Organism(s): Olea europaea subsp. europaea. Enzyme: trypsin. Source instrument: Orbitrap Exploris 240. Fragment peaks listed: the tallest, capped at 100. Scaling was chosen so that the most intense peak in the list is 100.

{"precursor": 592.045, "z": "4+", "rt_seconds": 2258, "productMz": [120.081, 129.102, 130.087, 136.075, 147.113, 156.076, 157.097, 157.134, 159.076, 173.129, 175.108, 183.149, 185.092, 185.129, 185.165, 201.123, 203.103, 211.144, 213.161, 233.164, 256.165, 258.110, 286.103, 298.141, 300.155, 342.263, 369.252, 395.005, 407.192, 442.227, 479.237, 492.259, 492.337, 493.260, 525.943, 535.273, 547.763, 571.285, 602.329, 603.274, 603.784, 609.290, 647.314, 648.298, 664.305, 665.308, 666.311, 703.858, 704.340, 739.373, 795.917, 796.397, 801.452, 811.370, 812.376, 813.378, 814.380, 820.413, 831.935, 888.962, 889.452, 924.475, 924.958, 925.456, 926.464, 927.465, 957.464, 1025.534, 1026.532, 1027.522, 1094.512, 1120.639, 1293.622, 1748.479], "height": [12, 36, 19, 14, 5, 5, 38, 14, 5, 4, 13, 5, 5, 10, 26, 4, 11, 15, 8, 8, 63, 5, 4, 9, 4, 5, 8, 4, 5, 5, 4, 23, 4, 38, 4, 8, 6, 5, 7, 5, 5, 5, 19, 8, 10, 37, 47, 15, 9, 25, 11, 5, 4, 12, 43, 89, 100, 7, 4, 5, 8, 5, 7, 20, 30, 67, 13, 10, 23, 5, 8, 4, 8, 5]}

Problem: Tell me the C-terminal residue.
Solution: It is lysine (K).

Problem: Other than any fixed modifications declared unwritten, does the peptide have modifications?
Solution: None to report.

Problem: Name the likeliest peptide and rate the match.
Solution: TTDSLADALAIAQHHDAVTGTEK
Confidence: 99%
Also possible: nothing close

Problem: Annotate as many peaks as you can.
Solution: 147.113 (y1), 535.273 (y5), 820.413 (y8), 957.464 (y9), 479.237 (y9^2), 1094.512 (y10), 547.763 (y10^2), 1293.622 (y12), 647.314 (y12^2), 703.858 (y13^2), 739.373 (y14^2), 795.917 (y15^2), 924.475 (y18^2), 203.103 (b2), 129.102 (y1-H2O), 130.087 (y1-NH3), 603.274 (y11-NH3^2), 185.092 (b2-H2O), 175.108 (a2), 256.165 (ALA internal), 258.110 (ADA internal), 300.155 (LAD internal), 369.252 (ALAI internal)